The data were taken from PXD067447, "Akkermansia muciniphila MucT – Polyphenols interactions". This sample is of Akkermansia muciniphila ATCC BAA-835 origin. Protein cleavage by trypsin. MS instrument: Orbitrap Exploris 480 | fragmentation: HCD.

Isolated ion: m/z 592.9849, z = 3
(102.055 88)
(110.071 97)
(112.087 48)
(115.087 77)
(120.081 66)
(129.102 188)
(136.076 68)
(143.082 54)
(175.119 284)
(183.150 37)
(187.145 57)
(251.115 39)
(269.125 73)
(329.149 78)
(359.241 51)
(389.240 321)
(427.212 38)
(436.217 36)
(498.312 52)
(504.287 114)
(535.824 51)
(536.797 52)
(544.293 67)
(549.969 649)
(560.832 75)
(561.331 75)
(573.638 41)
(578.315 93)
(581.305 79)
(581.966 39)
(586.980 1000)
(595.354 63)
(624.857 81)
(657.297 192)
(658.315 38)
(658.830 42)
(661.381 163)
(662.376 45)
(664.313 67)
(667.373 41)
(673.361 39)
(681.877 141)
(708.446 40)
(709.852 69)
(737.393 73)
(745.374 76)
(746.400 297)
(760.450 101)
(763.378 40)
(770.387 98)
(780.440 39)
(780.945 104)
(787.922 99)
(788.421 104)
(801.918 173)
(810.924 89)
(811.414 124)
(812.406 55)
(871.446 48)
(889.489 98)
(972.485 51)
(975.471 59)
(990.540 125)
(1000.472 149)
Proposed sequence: ERENQLTEVYRALR (almost certain, 99%)
Molecular formula: C75H125N25O25
Calculated monoisotopic mass: 1775.9278 Da
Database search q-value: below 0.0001
Observed mass: 1775.933 Da
Residues whose order the peaks leave open: V9-R11
Annotated peaks: a1 = 102.06; Imm-R-NH3 = 112.09; Imm-Y = 136.08; y1 = 175.12; b2-NH3 = 269.13; b5^2 = 329.15; y3 = 359.24; y6^2 = 389.24; b7-H2O^2 = 427.21; b7^2 = 436.22; y4-NH3 = 498.31; y8^2 = 504.29; y13^3 = 549.97; y9^2 = 560.83; y9^2 13C = 561.33; prec-H2O^3 = 586.98; y10^2 = 624.86; b5 = 657.30; y5-NH3 = 661.38; y11-NH3^2 = 673.36; y11^2 = 681.88; b11^2 = 709.85; y12-H2O^2 = 737.39; b12^2 = 745.37; y12^2 = 746.40; y6-NH3 = 760.45; b6 = 770.39; b13^2 = 801.92; y7-NH3 = 889.49; y8-NH3 = 990.54; b8 = 1000.47